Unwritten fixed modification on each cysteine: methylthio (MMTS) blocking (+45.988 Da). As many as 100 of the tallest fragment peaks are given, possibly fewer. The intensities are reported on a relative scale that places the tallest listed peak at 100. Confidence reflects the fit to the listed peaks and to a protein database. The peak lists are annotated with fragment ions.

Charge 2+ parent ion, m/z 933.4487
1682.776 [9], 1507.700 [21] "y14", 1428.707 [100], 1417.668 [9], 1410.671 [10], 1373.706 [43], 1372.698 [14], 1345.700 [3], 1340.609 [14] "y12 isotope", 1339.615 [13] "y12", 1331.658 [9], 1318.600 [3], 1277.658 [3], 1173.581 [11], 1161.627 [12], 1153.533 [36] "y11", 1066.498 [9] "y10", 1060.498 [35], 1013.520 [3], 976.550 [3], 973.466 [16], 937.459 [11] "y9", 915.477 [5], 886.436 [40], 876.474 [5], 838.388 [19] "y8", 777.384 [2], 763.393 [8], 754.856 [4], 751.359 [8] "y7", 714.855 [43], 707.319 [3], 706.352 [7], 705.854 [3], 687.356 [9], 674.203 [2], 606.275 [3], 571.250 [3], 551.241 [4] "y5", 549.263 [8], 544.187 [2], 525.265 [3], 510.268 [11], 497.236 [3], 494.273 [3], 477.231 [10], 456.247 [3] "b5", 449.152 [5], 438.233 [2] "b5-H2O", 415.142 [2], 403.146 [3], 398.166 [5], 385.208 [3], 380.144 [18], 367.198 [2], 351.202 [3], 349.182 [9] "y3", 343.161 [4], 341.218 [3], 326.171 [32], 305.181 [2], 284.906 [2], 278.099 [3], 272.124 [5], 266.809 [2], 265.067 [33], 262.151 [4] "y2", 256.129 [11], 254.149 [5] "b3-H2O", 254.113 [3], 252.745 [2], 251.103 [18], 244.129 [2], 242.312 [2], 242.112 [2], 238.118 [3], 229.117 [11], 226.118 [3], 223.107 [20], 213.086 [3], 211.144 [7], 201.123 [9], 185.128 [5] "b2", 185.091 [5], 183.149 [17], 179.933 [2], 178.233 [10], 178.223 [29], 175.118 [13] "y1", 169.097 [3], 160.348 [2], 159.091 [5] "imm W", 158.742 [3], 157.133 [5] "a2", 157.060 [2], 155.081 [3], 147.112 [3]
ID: AISSPAWSEVSSLSDSSR (confidence 99%)
Matched intensity: 19%
Bonds covered: 13 of 17
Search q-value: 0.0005
Protein match: Ankyrin repeat domain-containing protein 11 (Ankrd11, E9Q4F7)
Residues: 553-570
Taxon: Mus musculus
Measured neutral mass: 1864.883 Da

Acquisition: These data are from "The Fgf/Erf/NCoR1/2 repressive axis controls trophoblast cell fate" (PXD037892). Sample origin: Mus musculus. Recorded for this sample: strain: TSGFP trophoblast stem cell line; material: trophoblast stem cells; genotype: Tbl1x-3xFlag overexpression; treatment: PD0325901; dose: 3 µM; extract: anti-FLAG co-immunoprecipitation of nuclear extract, on-bead digest; method: Orbitrap Fusion Lumos. Digestion: trypsin. Precursors were fragmented using HCD.